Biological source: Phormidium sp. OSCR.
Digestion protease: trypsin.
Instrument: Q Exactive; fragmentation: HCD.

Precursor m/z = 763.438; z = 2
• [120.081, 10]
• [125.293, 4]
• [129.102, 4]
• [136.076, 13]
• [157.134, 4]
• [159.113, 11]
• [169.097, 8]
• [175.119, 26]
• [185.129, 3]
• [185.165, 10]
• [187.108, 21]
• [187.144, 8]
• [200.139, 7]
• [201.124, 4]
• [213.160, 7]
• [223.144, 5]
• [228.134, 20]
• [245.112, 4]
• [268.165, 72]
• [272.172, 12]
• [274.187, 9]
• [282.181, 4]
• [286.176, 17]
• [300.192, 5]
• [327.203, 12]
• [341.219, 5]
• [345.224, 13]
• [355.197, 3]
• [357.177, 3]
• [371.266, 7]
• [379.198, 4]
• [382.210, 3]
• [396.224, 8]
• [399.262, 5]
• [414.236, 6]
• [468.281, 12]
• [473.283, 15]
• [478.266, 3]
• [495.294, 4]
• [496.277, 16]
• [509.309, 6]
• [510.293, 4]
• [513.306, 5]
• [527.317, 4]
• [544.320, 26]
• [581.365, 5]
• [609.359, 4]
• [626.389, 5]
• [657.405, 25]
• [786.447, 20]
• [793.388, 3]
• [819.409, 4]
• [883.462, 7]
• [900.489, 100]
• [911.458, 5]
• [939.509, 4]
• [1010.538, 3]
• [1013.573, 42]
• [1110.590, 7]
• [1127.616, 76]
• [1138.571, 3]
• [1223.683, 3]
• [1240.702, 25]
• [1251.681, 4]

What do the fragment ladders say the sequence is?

The precursor's neutral mass is 1524.861 Da, given m/z 763.438 and charge 2+.

From the C-terminus, the y series, with water plus one proton (19.018) as its origin:
y1 175.119: +156.101 = R
y2 274.187: +99.068 = V
y3 345.224: +71.037 = A
y4 473.283: +128.059 = Q
y5 544.320: +71.037 = A
y6 657.405: +113.085 = L/I
y7 786.447: +129.042 = E
y8 900.489: +114.042 = N
y9 1013.573: +113.084 = L/I
y10 1127.616: +114.043 = N
y11 1240.702: +113.086 = L/I
From the last y ion to the whole peptide (MH+): 285.17 = a gap consistent with V + W

Beginning at a proton (1.007), read the b ions from the N-terminus:
b2 187.108: +186.101 = a gap consistent with S + V
b3 286.176: +99.068 = V
b4 399.262: +113.086 = L/I
b5 513.306: +114.044 = N
b6 626.389: +113.083 = L/I

These singly charged ions give only part of the sequence: (186.101 Da)VLNLNELAQAVR. L stands for leucine or isoleucine, which have the same mass.

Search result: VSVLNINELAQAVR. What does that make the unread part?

186.101: VS, 186.100 by calculation
The whole peptide comes to 1524.862 Da, against 1524.861 measured.

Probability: 99%
Fragment matches: 157.134 is internal LA-28, 159.113 is a2, 169.097 is b2-18, 175.119 is y1, 185.129 is internal LA, 185.165 is internal VL-28, 187.108 is b2, 200.139 is internal LN-28, 213.160 is internal VL, 228.134 is internal LN, 268.165 is b3-18, 274.187 is y2, 282.181 is internal SVL-18, 286.176 is b3, 300.192 is internal SVL, 327.203 is internal VLN, 341.219 is internal LNI, 345.224 is y3, 357.177 is internal INE, 371.266 is a4, 399.262 is b4, 414.236 is internal SVLN, 473.283 is y4, 495.294 is b5-18, 496.277 is b5-17, 513.306 is b5, 544.320 is y5, 609.359 is b6-17, 626.389 is b6, 657.405 is y6, 786.447 is y7, 883.462 is y8-17, 900.489 is y8, 1013.573 is y9, 1110.590 is y10-17, 1127.616 is y10, 1223.683 is y11-17, 1240.702 is y11